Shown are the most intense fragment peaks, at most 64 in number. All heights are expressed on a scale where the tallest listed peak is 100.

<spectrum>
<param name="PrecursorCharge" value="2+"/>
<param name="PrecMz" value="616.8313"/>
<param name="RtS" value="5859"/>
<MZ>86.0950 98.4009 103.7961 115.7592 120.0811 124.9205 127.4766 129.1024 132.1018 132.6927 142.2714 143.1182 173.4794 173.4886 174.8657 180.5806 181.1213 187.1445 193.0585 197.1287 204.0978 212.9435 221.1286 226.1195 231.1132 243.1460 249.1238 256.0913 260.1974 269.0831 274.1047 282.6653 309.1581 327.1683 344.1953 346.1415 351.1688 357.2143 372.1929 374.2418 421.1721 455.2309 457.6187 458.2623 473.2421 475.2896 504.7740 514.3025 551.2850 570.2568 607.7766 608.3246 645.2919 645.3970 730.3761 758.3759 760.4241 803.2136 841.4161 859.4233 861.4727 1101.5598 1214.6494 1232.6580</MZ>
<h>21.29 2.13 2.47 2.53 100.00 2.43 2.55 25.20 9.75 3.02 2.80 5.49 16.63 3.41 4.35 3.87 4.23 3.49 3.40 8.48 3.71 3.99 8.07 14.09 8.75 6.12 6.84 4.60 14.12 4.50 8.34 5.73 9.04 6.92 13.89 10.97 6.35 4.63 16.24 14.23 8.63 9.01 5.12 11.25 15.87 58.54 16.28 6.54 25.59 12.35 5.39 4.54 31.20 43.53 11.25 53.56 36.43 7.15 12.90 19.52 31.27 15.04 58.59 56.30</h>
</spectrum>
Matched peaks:
132.1018  y1 +L
260.1974  y2 +K
374.2418  y3 +N
475.2896  y4 +T
645.3970  y6 +GI
760.4241  y7 +D
861.4727  y8 +T
504.7740  y9 2+ +F
372.1929  b3 +[Gln->pyro-Glu]-QLF
473.2421  b4 +T
645.2919  b6 +DG
758.3759  b7 +I
859.4233  b8 +T
1101.5598  b10 +NK
551.2850  b10 2+
357.2143  y3-NH3
458.2623  y4-NH3
455.2309  b4-H2O
570.2568  b5-H2O
841.4161  b8-H2O
197.1287  a2
344.1953  a3
730.3761  a7
608.3246  p-NH3 2+
1232.6580  p
221.1286  internal FT-CO
231.1132  internal FT-H2O
243.1460  internal NK
249.1238  internal FT
274.1047  internal TDG
421.1721  internal FTDG
86.0950  imm(L/I)
120.0811  imm(F)
Possible sequences:
#1 [Gln->pyro-Glu]-QLFTDGITNKL (prob. 0.99)
PTMs: cyclisation to pyroglutamate on the N-terminus
Error: +2.6 ppm
Intensity explained: 75%
Bond coverage: 9 of 10
Protein's organism: Homo sapiens
Measured neutral mass: 1231.648 Da

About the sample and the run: Sample origin: Homo sapiens. Recorded for this sample: run type: fraction series; strain: SK-N-MC expressing HLA-A*02:01; material: cells; health: Ewing sarcoma; treatment: untreated; extract: HLA class I peptides (bb7.2 immunoprecipitation); fraction: 4. Peptides analyzed as is, no protease digest. The instrument in this experiment was Orbitrap Fusion.